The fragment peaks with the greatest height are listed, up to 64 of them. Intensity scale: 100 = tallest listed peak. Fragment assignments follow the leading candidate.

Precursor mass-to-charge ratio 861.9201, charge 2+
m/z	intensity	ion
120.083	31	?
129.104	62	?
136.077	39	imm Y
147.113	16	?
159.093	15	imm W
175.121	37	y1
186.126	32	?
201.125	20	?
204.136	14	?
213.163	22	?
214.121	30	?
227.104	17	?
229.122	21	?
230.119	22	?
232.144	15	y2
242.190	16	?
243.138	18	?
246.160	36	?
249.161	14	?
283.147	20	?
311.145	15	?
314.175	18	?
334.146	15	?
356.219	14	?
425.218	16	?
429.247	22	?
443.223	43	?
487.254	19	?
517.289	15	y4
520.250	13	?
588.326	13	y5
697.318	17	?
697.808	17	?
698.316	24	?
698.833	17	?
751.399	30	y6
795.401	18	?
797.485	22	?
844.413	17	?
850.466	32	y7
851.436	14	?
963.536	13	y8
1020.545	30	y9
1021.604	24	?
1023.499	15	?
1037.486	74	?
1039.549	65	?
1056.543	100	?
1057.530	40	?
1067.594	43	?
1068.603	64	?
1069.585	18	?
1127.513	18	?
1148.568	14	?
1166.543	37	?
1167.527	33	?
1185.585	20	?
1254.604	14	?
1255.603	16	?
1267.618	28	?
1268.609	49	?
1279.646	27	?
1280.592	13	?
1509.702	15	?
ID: ESEDNQGIVYAWVGR
Confidence: very likely, 85%
Next best: anything else [long shot, 15%]
PTMs: none
Chemical formula: C75H111N21O26
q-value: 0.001
Protein's organism: Homo sapiens
Observed mass: 1721.826 Da

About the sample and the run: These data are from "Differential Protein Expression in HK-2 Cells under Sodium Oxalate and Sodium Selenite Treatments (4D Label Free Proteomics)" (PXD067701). Biological source: Homo sapiens. Sample details: strain: HK-2; material: cells. Digestion protease: trypsin. MS/MS on Q Exactive, fragmentation by HCD.